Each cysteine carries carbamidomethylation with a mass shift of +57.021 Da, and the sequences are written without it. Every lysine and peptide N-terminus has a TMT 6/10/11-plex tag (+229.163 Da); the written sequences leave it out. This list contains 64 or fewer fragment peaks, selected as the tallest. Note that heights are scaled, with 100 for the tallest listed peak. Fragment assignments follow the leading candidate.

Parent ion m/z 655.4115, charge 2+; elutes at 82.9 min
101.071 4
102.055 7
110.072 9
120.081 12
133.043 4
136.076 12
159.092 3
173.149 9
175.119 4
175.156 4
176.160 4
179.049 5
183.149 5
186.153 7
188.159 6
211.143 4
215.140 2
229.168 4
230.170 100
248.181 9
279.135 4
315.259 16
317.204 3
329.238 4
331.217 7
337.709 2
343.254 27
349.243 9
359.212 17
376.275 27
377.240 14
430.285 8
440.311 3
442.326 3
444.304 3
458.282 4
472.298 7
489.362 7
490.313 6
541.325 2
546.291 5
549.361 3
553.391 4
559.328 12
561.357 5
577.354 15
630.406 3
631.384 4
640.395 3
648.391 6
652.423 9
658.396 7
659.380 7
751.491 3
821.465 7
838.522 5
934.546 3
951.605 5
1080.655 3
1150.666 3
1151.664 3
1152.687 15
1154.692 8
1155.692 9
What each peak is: y(1) +K = 376.275 | y(2) +L = 489.362 | y(3) +Y = 652.423 | y(4) +V = 751.491 | y(5) +S = 838.522 | y(6) +L = 951.605 | b(1) +E = 359.212 | b(2) +L = 472.298 | b(3) +S = 559.328 | b(4) +V = 658.396 | b(5) +Y = 821.465 | b(6) +L = 934.546 | a(1) = 331.217 | a(2) = 444.304 | a(4) = 630.406 | imm E = 102.055 | imm Y = 136.076 | tag ion = 230.170
Best candidate: ELSVYLK
Conf.: 0.99
Formula: C56[13C]8H106N10[15N]2O16
Theoretical neutral mass: 1308.8059 Da
Cleavages seen: 6 of 6
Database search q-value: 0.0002
Precursor neutral mass: 1308.808 Da
Peptide ends: one end was not made by the enzyme
Stretches of unproven order: none

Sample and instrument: Derived from Equus caballus. Sample details: material: saliva; mixed conditions: acute abdominal disease and healthy horses with pooled internal standard. Proteolysis was carried out with trypsin. Mass spectrometer: Q Exactive Plus.